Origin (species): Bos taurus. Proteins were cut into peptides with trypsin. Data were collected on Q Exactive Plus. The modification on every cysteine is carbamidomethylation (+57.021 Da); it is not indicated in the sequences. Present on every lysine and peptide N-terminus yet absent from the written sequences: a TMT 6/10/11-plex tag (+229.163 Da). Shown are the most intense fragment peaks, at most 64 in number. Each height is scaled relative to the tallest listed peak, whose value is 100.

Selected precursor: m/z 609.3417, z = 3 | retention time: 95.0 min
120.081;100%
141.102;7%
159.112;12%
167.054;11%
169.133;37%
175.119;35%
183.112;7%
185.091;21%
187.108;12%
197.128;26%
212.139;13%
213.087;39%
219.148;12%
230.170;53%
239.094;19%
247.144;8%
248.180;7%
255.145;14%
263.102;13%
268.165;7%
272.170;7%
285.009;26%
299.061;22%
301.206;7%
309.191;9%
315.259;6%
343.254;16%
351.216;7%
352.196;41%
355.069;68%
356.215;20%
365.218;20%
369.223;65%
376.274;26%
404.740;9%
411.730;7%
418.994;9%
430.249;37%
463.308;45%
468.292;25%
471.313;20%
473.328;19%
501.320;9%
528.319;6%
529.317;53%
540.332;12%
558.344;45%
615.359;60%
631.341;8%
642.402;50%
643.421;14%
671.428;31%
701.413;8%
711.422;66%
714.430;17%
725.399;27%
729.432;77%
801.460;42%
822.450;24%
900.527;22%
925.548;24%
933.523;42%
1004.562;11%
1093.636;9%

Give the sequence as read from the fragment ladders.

Precursor record: m/z 609.3417 | charge 3+ | neutral mass 1825.003 Da.

y series, C-terminal residue first, counted from water plus a proton (19.018):
y1 376.274: +357.256 = K(+229.16)
y2 463.308: +87.034 = S
y4 725.399: +262.091 = perhaps D + F, or M + M (order unknown)
y5 822.450: +97.051 = P
The last y ion falls 1003.56 short of MH+, which corresponds to a gap, not read here

Stepping through the b ions from the N-terminus, beginning from a proton (1.007):
b1 343.254: +342.247 = L/I with the terminal +229.16
b2 471.313: +128.059 = Q
b3 558.344: +87.031 = S
b4 671.428: +113.084 = L/I
b6 933.523: +262.095 = perhaps D + F, or M + M (order unknown)
b7 1004.562: +71.039 = A

These singly charged ions give only part of the sequence: LQSL<262.095>AP<262.091>SK. L is written for L/I.

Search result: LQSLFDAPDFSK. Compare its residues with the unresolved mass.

The gap of 262.095 is FD, calculated 262.095.
The gap of 262.091 is DF, calculated 262.095.
Calculated mass 1825.003 Da; observed 1825.003 Da.

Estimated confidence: 99%
Fragment assignments: y1 = 376.274 | y2 = 463.308 | y4 = 725.399 | y5 = 822.450 | y5^2 = 411.730 | b1 = 343.254 | b2 = 471.313 | b3 = 558.344 | b4 = 671.428 | b6 = 933.523 | b7 = 1004.562 | b3-18 = 540.332 | a1 = 315.259 | immonium F = 120.081 | intact tag = 230.170
Probably mixed in: AEVLSPVVSVFVPPR/3 at m/z 609.03, with y1 = 175.119 | y2 = 272.170 | y3 = 369.223 | b2 = 430.249 | y4 = 468.292 | b3 = 529.317 | y5 = 615.359 | b4 = 642.402 | y6 = 714.430 | b5 = 729.432 | y7 = 801.460 | y8 = 900.527 | b7 = 925.548